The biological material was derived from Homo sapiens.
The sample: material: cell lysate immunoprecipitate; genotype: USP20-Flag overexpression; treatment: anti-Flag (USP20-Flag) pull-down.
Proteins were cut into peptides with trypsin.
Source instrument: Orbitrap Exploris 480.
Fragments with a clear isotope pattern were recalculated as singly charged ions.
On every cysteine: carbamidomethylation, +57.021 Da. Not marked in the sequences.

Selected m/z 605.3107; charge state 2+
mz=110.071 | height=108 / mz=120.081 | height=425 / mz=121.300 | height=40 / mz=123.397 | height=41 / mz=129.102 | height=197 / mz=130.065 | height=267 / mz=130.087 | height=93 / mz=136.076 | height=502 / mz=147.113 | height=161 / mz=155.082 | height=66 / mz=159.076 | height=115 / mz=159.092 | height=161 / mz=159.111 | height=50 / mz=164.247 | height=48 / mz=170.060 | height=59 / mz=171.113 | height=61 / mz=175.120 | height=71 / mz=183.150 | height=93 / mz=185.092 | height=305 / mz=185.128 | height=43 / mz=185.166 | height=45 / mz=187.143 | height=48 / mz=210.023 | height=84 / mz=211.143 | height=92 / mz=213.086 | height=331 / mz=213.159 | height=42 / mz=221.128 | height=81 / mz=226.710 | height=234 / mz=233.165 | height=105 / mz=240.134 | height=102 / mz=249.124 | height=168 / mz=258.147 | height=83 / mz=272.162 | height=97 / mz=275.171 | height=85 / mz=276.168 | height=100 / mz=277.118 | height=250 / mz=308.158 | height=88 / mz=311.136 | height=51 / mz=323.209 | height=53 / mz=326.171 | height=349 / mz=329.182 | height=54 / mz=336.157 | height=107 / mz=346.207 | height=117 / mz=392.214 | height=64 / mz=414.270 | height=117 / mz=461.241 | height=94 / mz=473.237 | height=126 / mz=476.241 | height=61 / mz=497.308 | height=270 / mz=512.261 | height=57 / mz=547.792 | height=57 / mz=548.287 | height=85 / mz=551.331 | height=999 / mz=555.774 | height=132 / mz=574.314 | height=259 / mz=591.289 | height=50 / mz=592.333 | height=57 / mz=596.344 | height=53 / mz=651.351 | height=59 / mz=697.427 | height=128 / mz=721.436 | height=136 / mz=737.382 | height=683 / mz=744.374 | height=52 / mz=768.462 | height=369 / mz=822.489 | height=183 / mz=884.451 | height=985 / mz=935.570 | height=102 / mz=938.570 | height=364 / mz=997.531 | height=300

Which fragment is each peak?
147.113 -> y1 +K | 275.171 -> y2 +Q | 346.207 -> y3 +A | 574.314 -> y5 +LD | 737.382 -> y6 +Y | 884.451 -> y7 +F | 997.531 -> y8 +L | 547.792 -> y9²⁺ +P | 213.086 -> b2 +DP | 326.171 -> b3 +L | 473.237 -> b4 +F | 129.102 -> y1-H2O | 130.087 -> y1-NH3 | 258.147 -> y2-NH3 | 329.182 -> y3-NH3 | 308.158 -> b3-H2O | 185.092 -> a2 | 183.150 -> int(PL-CO) | 211.143 -> int(PL) | 311.136 -> int(FY) | 120.081 -> Imm-F | 136.076 -> Imm-Y

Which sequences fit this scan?
DPLFYLDAQK (prob. 99%)

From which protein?
Long-chain fatty acid transport protein 4 (SLC27A4, Q6P1M0), residues 613 to 622.